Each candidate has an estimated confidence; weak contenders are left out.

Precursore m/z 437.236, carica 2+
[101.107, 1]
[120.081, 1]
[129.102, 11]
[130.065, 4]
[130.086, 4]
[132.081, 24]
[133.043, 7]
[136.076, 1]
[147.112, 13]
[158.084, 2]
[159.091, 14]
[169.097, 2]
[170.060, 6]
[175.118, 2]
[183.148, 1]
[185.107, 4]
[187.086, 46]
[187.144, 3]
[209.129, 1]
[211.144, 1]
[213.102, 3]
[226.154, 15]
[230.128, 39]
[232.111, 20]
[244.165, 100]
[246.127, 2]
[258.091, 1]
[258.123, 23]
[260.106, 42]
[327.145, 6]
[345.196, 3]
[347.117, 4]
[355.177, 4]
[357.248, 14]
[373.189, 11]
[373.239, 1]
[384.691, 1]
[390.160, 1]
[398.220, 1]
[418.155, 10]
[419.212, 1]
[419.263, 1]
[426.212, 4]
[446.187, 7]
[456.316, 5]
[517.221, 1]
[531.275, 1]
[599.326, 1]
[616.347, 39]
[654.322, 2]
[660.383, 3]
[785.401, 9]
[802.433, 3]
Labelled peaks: 147.112 = y1 +K | 244.165 = y2 +P | 357.248 = y3 +I | 456.316 = y4 +V | 616.347 = y5 +C[+57.0215] | 802.433 = y6 +W | 258.123 = b2 +AW | 418.155 = b3 +C[+57.0215] | 517.221 = b4 +V | 129.102 = y1-H2O | 130.086 = y1-NH3 | 226.154 = y2-H2O | 599.326 = y5-NH3 | 785.401 = y6-NH3 | 230.128 = a2 | 390.160 = a3 | 183.148 = int(IP-CO) | 211.144 = int(IP) | 232.111 = int(C[+57.0215]V-CO) | 260.106 = int(C[+57.0215]V) | 347.117 = int(WC[+57.0215]) | 373.189 = int(C[+57.0215]VI) | 446.187 = int(WC[+57.0215]V) | 101.107 = imm(K) | 133.043 = imm(C(cam)) | 159.091 = imm(W)
Putative peptide: AWC[+57.0215]VIPK
Match confidence: very high, 99%
Next best: none close
Chemical formula: C41H64N10O9S | Backbone bonds with an ion: 6 of 6 | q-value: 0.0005

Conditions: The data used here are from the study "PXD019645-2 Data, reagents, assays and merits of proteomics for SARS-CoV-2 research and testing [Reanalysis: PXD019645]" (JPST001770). enzyme=trypsin. Acquisition instrument: Orbitrap Fusion Lumos.